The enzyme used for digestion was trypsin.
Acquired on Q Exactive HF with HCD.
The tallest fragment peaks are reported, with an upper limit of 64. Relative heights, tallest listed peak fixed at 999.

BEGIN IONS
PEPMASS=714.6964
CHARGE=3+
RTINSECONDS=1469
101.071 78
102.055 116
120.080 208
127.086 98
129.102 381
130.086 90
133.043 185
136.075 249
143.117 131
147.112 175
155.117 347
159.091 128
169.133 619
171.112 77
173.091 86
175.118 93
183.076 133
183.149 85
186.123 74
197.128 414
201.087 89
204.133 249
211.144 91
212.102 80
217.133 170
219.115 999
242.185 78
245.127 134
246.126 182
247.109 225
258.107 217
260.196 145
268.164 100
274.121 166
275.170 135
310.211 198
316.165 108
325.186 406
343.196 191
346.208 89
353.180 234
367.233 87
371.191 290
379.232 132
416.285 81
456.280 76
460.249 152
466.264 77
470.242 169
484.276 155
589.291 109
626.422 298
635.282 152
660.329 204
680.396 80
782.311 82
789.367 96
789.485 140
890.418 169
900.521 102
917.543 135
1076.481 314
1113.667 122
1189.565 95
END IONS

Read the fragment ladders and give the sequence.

The 3+ precursor at m/z 714.6964 corresponds to a neutral mass of 2141.067 Da.

y ladder (C-terminus first), start = water + proton (19.018):
y1 147.112: +128.094 = K
y2 204.133: +57.021 = G
y3 275.170: +71.037 = A
y4 346.208: +71.038 = A
y5 460.249: +114.041 = N
y6 589.291: +129.042 = E
y7 660.329: +71.038 = A
y8 789.367: +129.038 = E
y9 890.418: +101.051 = T
y? 1076.481: +186.063 = a mass that would fit W, or A + D, or E + G
y? 1189.565: +113.084 = L/I
Subtract the last y ion from the whole peptide (MH+): 952.51 = a gap of unknown composition

Stepping through the b ions from the N-terminus, beginning from a proton (1.007):
b2 201.087: +200.080 = a mass that would fit A + E
b3 258.107: +57.020 = G
b4 371.191: +113.084 = L/I
b5 484.276: +113.085 = L/I
b7 680.396: +196.120 = a mass that would fit P + V

The complement of y 1189.565 lies 273.12 from b 680.396: a mass that would fit C(+57.02) + L/I, or S + W

That gives <gap 200.080>GLL<gap 196.120><gap 273.12>L<gap 186.063>TEAENAAGK; these steps do not settle the rest. Each L may be isoleucine.

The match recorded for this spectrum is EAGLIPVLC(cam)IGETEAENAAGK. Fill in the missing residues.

200.080 Da is EA, whose residues add up to 200.080.
196.120 Da is PV, whose residues add up to 196.121.
273.12 Da is LC(cam), whose residues add up to 273.115.
186.063 Da is GE, whose residues add up to 186.064.
Its calculated mass is 2141.067 Da, and the precursor gives 2141.067.

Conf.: 99%
Marked peaks: 102.06 -> a1; 129.10 -> y1-H2O; 130.09 -> y1-NH3; 133.04 -> C(cam) immonium; 147.11 -> y1; 173.09 -> a2; 183.08 -> b2-H2O; 186.12 -> y2-H2O; 201.09 -> b2; 204.13 -> y2; 258.11 -> b3; 275.17 -> y3; 310.21 -> internal IPV; 343.20 -> a4; 346.21 -> y4; 353.18 -> b4-H2O; 371.19 -> b4; 456.28 -> a5; 460.25 -> y5; 466.26 -> b5-H2O; 470.24 -> internal PVLC(cam); 484.28 -> b5; 589.29 -> y6; 660.33 -> y7; 680.40 -> b7; 789.37 -> y8; 890.42 -> y9; 1076.48 -> y11; 1189.57 -> y12